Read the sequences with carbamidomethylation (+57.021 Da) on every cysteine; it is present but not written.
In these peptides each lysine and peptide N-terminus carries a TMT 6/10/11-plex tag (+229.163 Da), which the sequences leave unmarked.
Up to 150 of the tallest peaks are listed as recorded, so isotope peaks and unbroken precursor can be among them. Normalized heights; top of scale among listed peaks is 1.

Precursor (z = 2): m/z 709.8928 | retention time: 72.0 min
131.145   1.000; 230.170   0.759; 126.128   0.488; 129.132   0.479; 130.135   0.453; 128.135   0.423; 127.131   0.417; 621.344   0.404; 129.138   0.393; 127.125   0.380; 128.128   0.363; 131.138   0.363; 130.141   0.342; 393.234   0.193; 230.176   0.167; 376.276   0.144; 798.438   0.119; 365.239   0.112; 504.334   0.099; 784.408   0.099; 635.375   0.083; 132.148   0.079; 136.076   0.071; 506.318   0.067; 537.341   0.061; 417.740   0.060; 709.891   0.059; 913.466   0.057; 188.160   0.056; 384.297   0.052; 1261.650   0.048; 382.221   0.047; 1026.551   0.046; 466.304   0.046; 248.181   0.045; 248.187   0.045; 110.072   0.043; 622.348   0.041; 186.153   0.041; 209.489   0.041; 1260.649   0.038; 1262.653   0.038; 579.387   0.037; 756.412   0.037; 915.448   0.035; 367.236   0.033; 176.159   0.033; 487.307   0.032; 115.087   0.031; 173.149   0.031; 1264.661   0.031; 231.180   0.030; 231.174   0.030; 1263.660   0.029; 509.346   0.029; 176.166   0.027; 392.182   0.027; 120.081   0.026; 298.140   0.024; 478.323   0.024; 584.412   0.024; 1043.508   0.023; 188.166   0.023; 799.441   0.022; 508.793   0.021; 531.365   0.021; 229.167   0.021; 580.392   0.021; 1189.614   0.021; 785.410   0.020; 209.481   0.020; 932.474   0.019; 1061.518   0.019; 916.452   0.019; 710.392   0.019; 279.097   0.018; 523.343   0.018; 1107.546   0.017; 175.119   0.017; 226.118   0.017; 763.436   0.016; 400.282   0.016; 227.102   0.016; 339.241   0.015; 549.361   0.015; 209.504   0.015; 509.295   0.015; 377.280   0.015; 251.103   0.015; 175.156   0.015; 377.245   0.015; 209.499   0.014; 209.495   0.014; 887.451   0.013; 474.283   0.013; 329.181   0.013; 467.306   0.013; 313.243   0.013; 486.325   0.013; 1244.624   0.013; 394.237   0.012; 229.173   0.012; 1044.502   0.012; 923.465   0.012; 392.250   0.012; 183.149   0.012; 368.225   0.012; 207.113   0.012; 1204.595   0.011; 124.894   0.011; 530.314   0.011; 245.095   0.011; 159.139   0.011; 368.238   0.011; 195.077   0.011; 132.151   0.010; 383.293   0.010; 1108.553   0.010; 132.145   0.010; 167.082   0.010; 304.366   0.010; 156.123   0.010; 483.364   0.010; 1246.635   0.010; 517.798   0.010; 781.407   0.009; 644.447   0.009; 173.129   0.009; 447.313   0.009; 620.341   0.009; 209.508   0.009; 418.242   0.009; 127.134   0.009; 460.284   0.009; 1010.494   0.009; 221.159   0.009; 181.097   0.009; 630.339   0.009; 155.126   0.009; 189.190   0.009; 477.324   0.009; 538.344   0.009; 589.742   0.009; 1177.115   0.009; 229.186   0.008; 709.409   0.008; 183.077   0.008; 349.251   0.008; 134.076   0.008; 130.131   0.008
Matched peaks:
376.276  y1
504.334  y2
635.375  y3
798.438  y4
913.466  y5
1026.551  y6
393.234  b1
506.318  b2
621.344  b3
784.408  b4
915.448  b5
1043.508  b6
486.325  y2-H2O
487.307  y2-NH3
781.407  y4-NH3
365.239  a1
478.323  a2
756.412  a4
887.451  a5
709.891  parent(2+)
392.182  internal LDY
136.076  imm(Y)
230.170  intact tag
126.128  reporter
127.125  reporter
127.131  reporter
127.134  reporter
128.128  reporter
128.135  reporter
129.132  reporter
129.138  reporter
130.131  reporter
130.135  reporter
130.141  reporter
131.138  reporter
131.145  reporter
132.148  reporter iso1
231.174  intact tag iso1
377.280  y1 iso1
394.237  b1 iso1
622.348  b3 iso1
710.392  parent(2+) iso1
785.410  b4 iso1
799.441  y4 iso1
916.452  b5 iso1
1044.502  b6 iso1
Best candidate: YLDYMQK
Probability: 99%
PTMs: only the fixed ones; Chemical formula: C60[13C]8H105N11[15N]2O17S; Theoretical neutral mass: 1417.7681 Da; Precursor error: +2.1 ppm; Intensity explained: 78%; Backbone bonds with an ion: 6 of 6

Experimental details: Species sampled: Homo sapiens. Sample details: run type: fraction series; material: cells; fraction: 5. Digestion of the proteins employed trypsin. The mass spectrometer used was Q Exactive HF, with HCD as the fragmentation method.